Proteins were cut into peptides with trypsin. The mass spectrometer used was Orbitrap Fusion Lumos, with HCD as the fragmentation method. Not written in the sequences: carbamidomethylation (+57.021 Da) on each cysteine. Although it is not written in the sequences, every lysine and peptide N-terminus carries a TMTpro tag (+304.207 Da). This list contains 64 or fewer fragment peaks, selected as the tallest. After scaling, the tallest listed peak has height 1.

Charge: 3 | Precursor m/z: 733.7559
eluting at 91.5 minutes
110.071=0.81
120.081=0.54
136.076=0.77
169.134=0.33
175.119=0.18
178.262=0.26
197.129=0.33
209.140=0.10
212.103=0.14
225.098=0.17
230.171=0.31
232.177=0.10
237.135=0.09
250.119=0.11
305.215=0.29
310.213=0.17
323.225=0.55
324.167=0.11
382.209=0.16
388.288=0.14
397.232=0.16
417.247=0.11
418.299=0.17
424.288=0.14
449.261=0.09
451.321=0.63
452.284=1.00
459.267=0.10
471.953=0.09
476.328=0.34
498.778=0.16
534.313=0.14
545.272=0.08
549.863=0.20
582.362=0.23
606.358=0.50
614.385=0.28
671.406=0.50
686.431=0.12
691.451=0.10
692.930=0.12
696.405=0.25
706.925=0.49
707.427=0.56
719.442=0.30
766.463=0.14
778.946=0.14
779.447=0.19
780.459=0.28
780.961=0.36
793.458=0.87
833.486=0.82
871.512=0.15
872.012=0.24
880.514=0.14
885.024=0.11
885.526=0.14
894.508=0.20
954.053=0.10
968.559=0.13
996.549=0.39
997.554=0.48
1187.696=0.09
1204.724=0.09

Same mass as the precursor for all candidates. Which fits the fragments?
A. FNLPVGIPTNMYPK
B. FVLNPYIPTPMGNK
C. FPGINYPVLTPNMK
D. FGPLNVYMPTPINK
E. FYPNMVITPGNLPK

Answer: C (FPGINYPVLTPNMK).

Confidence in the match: near certain, 99%
Fragment annotation: 120.081 Imm-F | 136.076 Imm-Y | 305.215 cleaved tag | 310.213 internal PVL | 382.209 internal PGIN | 397.232 y_4²⁺ | 424.288 a_1 | 451.321 y_1 | 452.284 b_1 | 545.272 internal PGINY | 582.362 y_2 | 606.358 b_3 | 691.451 a_4 | 696.405 y_3 | 719.442 b_4 | 793.458 y_4 | 833.486 b_5 | 894.508 y_5 | 968.559 a_6 | 996.549 b_6 | 997.554 b_6 iso1